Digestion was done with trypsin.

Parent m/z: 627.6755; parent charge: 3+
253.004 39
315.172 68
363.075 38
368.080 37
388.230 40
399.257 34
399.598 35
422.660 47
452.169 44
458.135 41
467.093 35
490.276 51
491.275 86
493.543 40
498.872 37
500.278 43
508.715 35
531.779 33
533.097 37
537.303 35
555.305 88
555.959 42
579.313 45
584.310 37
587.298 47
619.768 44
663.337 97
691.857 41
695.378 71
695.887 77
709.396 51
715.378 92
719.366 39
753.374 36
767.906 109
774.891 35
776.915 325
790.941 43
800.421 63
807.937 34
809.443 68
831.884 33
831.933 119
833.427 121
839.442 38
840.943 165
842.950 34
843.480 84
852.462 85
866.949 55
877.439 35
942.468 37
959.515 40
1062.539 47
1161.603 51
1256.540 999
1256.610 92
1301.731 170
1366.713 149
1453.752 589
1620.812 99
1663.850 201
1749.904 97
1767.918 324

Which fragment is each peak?
490.276 (y4) | 715.378 (y6) | 843.480 (y7) | 1366.713 (y12) | 1453.752 (y13) | 776.915 (y14^2+) | 840.943 (y15^2+) | 1767.918 (y16) | 767.906 (y14-H2O^2+) | 1663.850 (y15-NH3) | 831.933 (y15-H2O^2+) | 1749.904 (y16-H2O)

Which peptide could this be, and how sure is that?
{"LSQVSGTLHDKPQPVM[Oxidation]K": 0.99}

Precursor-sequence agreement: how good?
Against the calculated m/z of 627.6681, the error is +11.7 ppm.

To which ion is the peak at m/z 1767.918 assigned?
The ion y16 gives the peak at m/z 1767.918; it corresponds to the last 16 residues (SQVSGTLHDKPQPVMK), charge 1+.